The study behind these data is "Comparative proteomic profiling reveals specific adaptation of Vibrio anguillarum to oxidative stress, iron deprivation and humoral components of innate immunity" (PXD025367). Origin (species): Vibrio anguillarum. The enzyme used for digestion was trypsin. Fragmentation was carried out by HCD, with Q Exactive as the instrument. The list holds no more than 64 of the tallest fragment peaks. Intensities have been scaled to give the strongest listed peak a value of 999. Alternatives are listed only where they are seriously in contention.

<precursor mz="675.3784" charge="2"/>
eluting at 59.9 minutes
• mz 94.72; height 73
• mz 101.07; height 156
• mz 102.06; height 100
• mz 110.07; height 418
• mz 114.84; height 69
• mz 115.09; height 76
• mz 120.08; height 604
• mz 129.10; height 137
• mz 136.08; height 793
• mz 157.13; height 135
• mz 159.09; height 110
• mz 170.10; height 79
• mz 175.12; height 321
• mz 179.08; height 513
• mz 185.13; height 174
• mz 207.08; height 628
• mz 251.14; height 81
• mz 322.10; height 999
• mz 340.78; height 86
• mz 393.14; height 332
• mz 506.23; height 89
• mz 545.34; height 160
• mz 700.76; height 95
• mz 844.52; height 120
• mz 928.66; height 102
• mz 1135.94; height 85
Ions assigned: 136.08 immonium Y, 157.13 int AI-CO, 175.12 y1, 179.08 a1, 185.13 int AI, 207.08 b1, 322.10 b2, 393.14 b3, 506.23 b4, 545.34 y5, 844.52 y8
Ranking:
#1 [+43.0058]-YDAIVSLGTVIR (high)
Modified residues: carbamylation on the N-terminus
Precursor error: +5.3 ppm
Bond coverage: 6 of 11